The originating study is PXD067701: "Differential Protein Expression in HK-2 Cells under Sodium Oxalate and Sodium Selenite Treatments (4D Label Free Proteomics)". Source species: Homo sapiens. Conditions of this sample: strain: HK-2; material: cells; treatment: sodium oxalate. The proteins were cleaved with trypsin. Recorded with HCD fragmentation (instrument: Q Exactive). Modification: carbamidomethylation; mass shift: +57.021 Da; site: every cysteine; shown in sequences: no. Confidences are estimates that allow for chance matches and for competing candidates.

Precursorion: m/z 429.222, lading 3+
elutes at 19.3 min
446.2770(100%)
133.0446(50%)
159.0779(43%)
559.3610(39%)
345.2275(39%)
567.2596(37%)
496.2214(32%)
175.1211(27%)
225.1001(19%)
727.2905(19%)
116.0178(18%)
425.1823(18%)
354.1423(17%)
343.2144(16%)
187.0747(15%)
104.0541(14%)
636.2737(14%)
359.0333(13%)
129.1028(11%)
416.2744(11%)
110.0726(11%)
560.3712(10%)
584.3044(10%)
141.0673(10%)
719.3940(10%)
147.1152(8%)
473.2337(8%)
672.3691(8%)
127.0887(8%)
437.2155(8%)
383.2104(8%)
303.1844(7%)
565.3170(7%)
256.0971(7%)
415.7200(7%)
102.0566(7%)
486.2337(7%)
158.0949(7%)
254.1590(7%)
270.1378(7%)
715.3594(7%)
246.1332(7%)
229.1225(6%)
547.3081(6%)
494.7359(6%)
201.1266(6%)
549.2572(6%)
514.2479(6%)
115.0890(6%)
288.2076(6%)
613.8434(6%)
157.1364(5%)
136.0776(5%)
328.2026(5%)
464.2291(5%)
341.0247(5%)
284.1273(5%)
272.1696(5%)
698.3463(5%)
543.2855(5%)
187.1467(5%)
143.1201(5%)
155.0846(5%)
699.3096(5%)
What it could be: {"SHEAAACITGLR": "99%"}
Mods: only the fixed ones | Molecular formula: C52H88N18O18S | Cleavages seen: 10 of 11 | Protein: ATP-dependent RNA helicase A (DHX9, Q08211) | Residues: 1093-1104 | Termini: one end was not made by the enzyme
Fragment assignments:
  102.0566 Imm-E
  110.0726 Imm-H
  133.0446 Imm-C(cam)
  141.0673 internal TG-H2O
  158.0949 y(1)-NH3+
  159.0779 internal TG
  175.1211 y(1)+
  225.1001 b(2)+
  288.2076 y(2)+
  328.2026 y(3)-NH3+
  345.2275 y(3)+
  354.1423 b(3)+
  425.1823 b(4)+
  446.2770 y(4)+
  496.2214 b(5)+
  559.3610 y(5)+
  567.2596 b(6)+
  719.3940 y(6)+
  727.2905 b(7)+